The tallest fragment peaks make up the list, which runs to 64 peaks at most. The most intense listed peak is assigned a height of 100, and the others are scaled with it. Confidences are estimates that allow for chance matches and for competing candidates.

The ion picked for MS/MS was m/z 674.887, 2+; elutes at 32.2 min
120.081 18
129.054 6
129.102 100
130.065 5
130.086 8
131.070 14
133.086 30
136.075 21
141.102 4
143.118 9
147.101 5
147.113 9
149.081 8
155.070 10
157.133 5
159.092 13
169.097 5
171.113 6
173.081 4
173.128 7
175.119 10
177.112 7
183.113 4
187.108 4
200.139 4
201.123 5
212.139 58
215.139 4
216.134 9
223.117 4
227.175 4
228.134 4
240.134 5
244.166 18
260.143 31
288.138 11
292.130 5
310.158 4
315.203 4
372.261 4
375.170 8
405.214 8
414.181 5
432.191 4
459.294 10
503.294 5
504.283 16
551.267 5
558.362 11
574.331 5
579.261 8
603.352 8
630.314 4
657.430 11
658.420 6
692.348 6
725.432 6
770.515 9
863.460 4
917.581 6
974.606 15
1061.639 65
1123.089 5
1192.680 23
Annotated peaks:
147.11	y1
244.17	y2
372.26	y3
459.29	y4
558.36	y5
657.43	y6
770.52	y7
917.58	y8
974.61	y9
1061.64	y10
1192.68	y11
288.14	b2
375.17	b3
432.19	b4
579.26	b5
692.35	b6
130.09	y1-NH3
414.18	b4-H2O
129.10	a1
260.14	a2
551.27	a5
169.10	VS-H2O internal
187.11	VS internal
216.13	SK internal
292.13	SGF internal
315.20	VSK internal
405.21	SGFL internal
120.08	immonium F
Proposed peptide: [+57.0215]-VMSGFLVVSKPK
Certainty: probable, 85%
Mods: carbamidomethylation on the N-terminus
Elemental formula: C62H105N15O16S
Theoretical neutral mass: 1347.7584 Da
Bond coverage: 11 of 11
From protein: Protein cup (cup, Q9VMA3)
Protein's organism: Drosophila melanogaster
Measured neutral mass: 1347.759 Da
Order not shown by the fragments: none

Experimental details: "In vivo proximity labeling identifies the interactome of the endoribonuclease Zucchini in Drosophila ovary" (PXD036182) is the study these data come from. This one is from Drosophila melanogaster. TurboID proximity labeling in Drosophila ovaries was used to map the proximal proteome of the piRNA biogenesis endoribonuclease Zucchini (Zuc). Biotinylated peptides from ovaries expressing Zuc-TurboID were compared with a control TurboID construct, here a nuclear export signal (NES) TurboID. Sample conditions: material: ovary; genotype: transgenic Zucchini-TurboID; treatment: bait: Zucchini-TurboID; extract: streptavidin-enriched biotinylated peptides. The peptides result from digestion with trypsin. Precursors were fragmented using HCD; instrument: Orbitrap Eclipse.